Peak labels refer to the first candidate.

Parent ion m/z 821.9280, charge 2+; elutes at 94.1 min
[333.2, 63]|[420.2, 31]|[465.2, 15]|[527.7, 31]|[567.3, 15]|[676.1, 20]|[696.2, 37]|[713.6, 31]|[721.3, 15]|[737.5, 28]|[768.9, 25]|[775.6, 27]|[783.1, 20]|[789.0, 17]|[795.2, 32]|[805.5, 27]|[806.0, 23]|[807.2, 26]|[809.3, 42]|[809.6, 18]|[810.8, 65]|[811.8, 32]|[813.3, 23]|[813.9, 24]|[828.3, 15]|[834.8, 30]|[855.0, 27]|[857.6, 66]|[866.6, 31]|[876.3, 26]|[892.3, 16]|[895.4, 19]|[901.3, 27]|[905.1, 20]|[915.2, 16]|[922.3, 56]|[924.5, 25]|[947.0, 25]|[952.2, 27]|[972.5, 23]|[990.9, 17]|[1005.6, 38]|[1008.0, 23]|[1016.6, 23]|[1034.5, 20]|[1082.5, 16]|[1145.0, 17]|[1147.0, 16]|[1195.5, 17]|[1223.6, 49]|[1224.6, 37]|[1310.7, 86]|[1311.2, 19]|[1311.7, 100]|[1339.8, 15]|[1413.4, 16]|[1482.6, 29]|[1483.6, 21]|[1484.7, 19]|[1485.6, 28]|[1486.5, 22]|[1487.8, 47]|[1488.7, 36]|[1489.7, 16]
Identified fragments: y3 +GTR at 333.2 | y6 +C[Carbamidomethyl]LD at 721.3 | y10 at 1223.6 | b1 +[TMTpro]-D at 420.2 | b2 +F at 567.3 | b3 +E at 696.2 | b4 +L at 809.3 | b5 +L at 922.3 | b6 +C[Carbamidomethyl] at 1082.5 | b7 +L at 1195.5 | b8 +D at 1310.7 | y10 isotope at 1224.6
Putative peptide: [TMTpro]-DFELLC[Carbamidomethyl]LDGTR (0.99)
Modifications: a TMTpro tag on the N-terminus and carbamidomethylation on C6
Monoisotopic mass: 1641.8357 Da
Precursor mass error: +3.5 ppm
Cleavages seen: 8 of 10
Observed mass: 1641.841 Da

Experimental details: Organism(s): Macaca mulatta. The sample: run type: fraction series; material: seminal fluid; mixed conditions: pre-THC, moderate THC, heavy THC and post-discontinuation samples plus pooled reference. Enzyme: trypsin. The instrument used was Orbitrap Fusion. Low-resolution MS/MS; allow 0.5 m/z on fragment masses.